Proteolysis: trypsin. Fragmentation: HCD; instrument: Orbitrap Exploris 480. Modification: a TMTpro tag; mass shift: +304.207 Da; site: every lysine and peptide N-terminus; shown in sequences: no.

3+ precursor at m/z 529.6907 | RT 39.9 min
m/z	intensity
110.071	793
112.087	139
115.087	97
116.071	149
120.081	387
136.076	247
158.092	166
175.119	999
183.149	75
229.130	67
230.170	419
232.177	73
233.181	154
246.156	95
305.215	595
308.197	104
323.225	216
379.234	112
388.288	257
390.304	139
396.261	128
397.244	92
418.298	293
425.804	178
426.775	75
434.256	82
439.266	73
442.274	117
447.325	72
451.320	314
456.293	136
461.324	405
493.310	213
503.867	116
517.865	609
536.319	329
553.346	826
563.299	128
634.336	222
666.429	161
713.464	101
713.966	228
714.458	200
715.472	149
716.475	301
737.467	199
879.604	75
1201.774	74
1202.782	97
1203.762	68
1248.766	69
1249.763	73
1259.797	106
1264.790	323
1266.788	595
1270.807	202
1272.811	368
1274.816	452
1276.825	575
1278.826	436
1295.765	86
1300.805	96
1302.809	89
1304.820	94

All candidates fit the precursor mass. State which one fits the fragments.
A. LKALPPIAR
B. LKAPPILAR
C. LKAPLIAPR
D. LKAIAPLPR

Option A, LKALPPIAR. Matched ions (b and y): 10 for A, 7 for B, 7 for C and 8 for D.

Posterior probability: 0.99
What each peak is: 175.119 y1 | 553.346 y5 | 517.865 b4^2 | 305.215 cleaved tag | 461.324 b3^2 | 536.319 y5-NH3 | 418.298 b1 | 737.467 y7 | 425.804 b2^2 | 158.092 y1-NH3 | 666.429 y6 | 390.304 a1 | 112.087 imm(R-NH3) | 456.293 y4 | 379.234 ALPP internal | 308.197 LPP internal | 246.156 y2 | 439.266 y4-NH3 | 229.130 y2-NH3